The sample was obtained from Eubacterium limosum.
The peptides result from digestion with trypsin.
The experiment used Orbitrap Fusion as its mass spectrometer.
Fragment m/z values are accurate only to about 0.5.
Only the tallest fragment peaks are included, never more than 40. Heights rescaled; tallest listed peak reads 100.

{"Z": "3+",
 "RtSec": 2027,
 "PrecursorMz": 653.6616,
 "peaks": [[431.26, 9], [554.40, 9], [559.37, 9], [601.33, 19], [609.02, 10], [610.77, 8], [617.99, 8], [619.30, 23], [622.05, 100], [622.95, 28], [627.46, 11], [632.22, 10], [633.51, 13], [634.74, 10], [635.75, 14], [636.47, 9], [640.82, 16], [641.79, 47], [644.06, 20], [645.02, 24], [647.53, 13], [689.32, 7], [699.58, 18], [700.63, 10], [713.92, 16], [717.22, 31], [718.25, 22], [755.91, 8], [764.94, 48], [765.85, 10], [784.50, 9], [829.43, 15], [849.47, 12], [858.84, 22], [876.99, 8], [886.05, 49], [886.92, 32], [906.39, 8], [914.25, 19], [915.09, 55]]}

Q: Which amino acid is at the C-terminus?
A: Leucine or isoleucine, L/I.

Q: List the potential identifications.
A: GWSTEGVPTEEKVQELGL
Match confidence: very strong

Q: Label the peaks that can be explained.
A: 617.99 is b_6 | 622.05 is y_11++ | 647.53 is parent-H2O+++ | 699.58 is y_13++ | 717.22 is b_7 | 764.94 is b_14++ | 829.43 is b_15++ | 886.05 is b_16++ | 914.25 is b_17++ | 915.09 is b_9 or y_8